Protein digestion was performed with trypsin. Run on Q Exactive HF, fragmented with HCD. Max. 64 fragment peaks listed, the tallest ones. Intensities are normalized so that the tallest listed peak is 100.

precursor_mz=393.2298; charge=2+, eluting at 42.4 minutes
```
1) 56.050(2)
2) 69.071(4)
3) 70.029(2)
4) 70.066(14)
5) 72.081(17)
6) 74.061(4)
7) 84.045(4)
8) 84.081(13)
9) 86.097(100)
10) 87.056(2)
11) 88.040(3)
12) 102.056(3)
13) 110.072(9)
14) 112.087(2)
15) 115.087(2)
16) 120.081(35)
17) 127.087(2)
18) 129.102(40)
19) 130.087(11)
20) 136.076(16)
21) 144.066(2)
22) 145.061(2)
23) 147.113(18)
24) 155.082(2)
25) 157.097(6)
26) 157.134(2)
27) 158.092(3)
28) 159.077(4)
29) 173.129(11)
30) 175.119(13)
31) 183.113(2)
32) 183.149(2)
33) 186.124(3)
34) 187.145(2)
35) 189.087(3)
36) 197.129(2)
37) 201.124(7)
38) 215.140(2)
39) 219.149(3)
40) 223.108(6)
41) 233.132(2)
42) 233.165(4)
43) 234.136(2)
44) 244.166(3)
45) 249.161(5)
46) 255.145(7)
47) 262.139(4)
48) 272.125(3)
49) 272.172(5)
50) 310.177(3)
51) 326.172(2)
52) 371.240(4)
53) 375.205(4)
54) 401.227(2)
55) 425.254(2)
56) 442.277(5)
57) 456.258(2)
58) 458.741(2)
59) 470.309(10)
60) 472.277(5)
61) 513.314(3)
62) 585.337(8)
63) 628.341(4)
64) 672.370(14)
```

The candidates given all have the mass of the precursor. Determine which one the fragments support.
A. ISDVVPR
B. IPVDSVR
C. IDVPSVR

A fits best. Matched fragment ions of the b and y series: 7 for A, 2 for B and 2 for C.

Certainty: confident, 99%
Fragment matches:
| m/z | ion |
|---|---|
| 175.119 | y1 |
| 272.172 | y2 |
| 371.240 | y3 |
| 470.309 | y4 |
| 585.337 | y5 |
| 672.370 | y6 |
| 201.124 | b2 |
| 158.092 | y1-NH3 |
| 255.145 | y2-NH3 |
| 183.113 | b2-H2O |
| 173.129 | a2 |
| 197.129 | int. VP |
| 70.066 | P immonium |
| 72.081 | V immonium |
| 86.097 | L/I immonium |
| 88.040 | D immonium |
| 112.087 | R-NH3 immonium |